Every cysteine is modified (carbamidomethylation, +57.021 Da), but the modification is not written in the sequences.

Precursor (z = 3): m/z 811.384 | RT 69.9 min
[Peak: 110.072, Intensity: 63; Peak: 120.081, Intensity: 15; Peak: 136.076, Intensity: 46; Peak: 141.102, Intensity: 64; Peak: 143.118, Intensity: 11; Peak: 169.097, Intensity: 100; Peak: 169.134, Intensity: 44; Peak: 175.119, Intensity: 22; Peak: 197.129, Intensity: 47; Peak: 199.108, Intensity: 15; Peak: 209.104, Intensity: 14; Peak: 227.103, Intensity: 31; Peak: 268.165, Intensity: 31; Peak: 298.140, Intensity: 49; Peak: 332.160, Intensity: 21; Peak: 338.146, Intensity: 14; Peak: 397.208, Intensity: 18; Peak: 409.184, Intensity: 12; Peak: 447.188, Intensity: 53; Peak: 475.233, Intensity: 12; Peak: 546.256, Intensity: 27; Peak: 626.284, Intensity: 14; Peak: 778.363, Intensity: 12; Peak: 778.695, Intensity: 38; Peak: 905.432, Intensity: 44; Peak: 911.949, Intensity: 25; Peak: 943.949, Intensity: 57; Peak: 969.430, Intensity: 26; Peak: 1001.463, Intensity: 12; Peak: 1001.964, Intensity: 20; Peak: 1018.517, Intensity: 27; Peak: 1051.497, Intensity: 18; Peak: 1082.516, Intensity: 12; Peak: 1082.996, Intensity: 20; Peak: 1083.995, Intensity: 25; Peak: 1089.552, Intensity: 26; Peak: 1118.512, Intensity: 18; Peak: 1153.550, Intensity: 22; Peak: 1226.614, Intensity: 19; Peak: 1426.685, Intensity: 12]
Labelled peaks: Imm-H (110.07) | y17^2 (943.95) | int. PAYD (447.19) | int. PEA (298.14) | b2 (197.13) | Imm-Y (136.08) | y8-CH4SO (905.43) | a2 (169.13) | b3 (268.17) | y9-CH4SO (1018.52) | b5 (546.26) | y10-CH4SO (1089.55) | y8 (969.43) | y17-CH4SO^2 (911.95) | y1 (175.12) | y10 (1153.55) | int. PAY (332.16) | y18^2 M+1 (1001.96) | y19^2 (1083.00) | y11-CH4SO (1226.61) | y20^2 (1118.51) | int. PEAV (397.21) | int. AEH (338.15) | y9 (1082.52) | y18^2 (1001.46) | int. AEHA (409.18) | y21^3 (778.36) | y13-CH4SO (1426.69)
Best candidate: VPAYDPEAVAEHAIGMM[Oxidation]MTLNR
Est. probability: 0.35
Could also be: VPAYDPEAVAEHAIGMMM[Oxidation]TLNR 0.30; VPAYDPEAVAEHAIGM[Oxidation]MMTLNR 0.25
Positional isomers that this scan does not fully resolve.

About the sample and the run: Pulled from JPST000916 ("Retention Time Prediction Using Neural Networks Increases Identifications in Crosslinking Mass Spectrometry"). The sample was obtained from Escherichia coli. Conditions of this sample: strain: K-12 BW25113; material: cell lysate (soluble high molecular weight proteome); treatment: crosslinked with disuccinimidyl suberate; extract: SEC fractions pooled, SCX and hSAX fractionation; fraction: SCX 18, hSAX 10. Digestion protease: trypsin. Measured on Q Exactive.